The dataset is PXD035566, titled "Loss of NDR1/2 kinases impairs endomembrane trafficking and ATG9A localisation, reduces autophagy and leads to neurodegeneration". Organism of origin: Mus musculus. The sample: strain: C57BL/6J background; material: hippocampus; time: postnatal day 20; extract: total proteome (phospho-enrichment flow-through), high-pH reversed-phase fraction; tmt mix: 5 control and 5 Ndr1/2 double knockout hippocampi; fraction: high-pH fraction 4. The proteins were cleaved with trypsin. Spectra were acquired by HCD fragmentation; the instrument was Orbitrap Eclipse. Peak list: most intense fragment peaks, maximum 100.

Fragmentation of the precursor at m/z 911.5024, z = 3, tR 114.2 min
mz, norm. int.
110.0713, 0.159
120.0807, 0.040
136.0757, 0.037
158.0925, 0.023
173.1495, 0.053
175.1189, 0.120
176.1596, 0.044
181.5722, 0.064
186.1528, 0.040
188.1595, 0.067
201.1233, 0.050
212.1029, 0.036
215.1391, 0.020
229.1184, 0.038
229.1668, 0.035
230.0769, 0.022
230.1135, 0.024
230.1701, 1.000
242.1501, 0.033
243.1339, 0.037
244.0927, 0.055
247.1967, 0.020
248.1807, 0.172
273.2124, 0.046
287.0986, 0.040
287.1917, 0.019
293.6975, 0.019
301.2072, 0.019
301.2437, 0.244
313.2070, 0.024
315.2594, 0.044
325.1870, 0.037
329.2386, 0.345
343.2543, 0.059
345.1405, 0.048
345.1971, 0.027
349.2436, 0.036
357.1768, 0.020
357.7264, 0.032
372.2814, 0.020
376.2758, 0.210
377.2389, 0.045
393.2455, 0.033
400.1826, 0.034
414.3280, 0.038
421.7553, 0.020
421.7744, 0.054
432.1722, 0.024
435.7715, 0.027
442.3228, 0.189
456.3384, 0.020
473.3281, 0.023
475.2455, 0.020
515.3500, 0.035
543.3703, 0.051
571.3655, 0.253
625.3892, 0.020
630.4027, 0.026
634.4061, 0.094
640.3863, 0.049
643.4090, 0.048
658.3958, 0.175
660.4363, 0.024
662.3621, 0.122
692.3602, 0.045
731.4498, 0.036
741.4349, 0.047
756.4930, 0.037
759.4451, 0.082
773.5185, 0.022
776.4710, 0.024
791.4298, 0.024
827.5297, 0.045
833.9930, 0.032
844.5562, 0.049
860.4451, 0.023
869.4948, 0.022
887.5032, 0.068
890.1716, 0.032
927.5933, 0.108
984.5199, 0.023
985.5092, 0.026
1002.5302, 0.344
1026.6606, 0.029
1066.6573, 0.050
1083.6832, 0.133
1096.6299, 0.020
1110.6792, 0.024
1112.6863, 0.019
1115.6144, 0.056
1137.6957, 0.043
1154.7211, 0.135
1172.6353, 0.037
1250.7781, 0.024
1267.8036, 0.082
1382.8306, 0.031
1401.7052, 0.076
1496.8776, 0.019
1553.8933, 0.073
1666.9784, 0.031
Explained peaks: y1 +K(+229.16) 376.2758 | y3 +QR 660.4363 | y4 +L 773.5185 | y5 +A 844.5562 | b1 +(+229.16)-V 329.2386 | b2 +I 442.3228 | b3 +E 571.3655 | b4 +S 658.3958 | b5 +T 759.4451 | b6 +Q 887.5032 | b7 +D 1002.5302 | b8 +L 1115.6144 | b9 +G 1172.6353 | b11 +ND 1401.7052 | y2-NH3 515.3500 | y3-NH3 643.4090 | y4-NH3 756.4930 | y5-NH3 827.5297 | y6-CH4SO 927.5933 | y7-CH4SO 1026.6606 | y8-CH4SO 1083.6832 | y9-CH4SO 1154.7211 | y10-CH4SO 1267.8036 | y11-CH4SO 1382.8306 | y12-CH4SO 1496.8776 | y13-CH4SO 1553.8933 | y14-CH4SO 1666.9784 | b4-H2O 640.3863 | b5-H2O 741.4349 | b6-H2O 869.4948 | b7-H2O 984.5199 | b7-NH3 985.5092 | a1 301.2437 | a2 414.3280 | a3 543.3703 | a4 630.4027 | a5 731.4498 | p-CH4SO 3+ 890.1716 | LAG internal 242.1501 | GND internal 287.0986 | TQD internal 345.1405 | QDL internal 357.1768 | DLGN internal 400.1826 | STQD internal 432.1722 | whole tag 230.1701
Best candidate: (+229.16)-VIESTQDLGNDLAGVM(+15.99)ALQRK(+229.16) (prob. 0.99)
PTMs: a TMT 6/10/11-plex tag on the N-terminus, oxidation on M16 and a TMT 6/10/11-plex tag on K21 | Error: -3.3 ppm | Source protein: Spectrin beta chain, non-erythrocytic 1 (Sptbn1, Q62261) | Location: 977-997 | Protein's organism: Mus musculus